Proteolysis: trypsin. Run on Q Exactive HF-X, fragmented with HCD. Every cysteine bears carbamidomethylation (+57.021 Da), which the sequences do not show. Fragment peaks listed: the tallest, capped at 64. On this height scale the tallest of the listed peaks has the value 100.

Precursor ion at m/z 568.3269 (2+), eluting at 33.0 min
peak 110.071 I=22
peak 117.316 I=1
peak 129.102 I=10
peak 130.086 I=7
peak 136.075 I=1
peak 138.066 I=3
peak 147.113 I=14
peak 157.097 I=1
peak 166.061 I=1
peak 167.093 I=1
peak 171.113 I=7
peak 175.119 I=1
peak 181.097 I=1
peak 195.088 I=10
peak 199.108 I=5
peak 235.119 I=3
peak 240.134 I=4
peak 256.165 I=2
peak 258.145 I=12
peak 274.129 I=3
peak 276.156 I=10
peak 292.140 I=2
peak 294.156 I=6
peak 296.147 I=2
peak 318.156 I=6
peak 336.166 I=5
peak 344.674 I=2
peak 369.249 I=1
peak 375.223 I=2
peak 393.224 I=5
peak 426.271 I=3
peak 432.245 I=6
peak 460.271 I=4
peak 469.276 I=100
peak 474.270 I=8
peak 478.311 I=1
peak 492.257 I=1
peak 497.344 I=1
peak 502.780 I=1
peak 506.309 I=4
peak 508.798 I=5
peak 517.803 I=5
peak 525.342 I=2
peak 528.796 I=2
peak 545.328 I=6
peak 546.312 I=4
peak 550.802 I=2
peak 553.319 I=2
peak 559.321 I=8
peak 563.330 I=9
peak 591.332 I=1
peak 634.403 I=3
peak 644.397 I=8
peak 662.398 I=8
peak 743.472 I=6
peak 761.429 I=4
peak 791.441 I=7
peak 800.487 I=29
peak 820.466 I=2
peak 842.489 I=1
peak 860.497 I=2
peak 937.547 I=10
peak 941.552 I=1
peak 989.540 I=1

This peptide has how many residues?
It has 11 residues.

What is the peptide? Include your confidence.
TPHGVVLGVEK
Estimated confidence: 0.99

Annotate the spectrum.
110.071 imm H
129.102 y1-H2O
130.086 y1-NH3
147.113 y1
157.097 internal GV
167.093 internal HG-CO
171.113 a2
181.097 b2-H2O
195.088 internal HG
199.108 b2
235.119 internal PH
256.165 internal GVV
258.145 y2-H2O
276.156 y2
292.140 internal PHG
294.156 internal HGV
318.156 b3-H2O
336.166 b3
369.249 internal GVVL
375.223 y3
393.224 internal HGVV
432.245 y4
460.271 y9-H2O^2
469.276 y9^2
492.257 b5
508.798 y10-H2O^2
517.803 y10^2
545.328 y5
559.321 precursor-H2O^2
644.397 y6
743.472 y7
761.429 b8
800.487 y8
842.489 b9-H2O
860.497 b9
937.547 y9
989.540 b10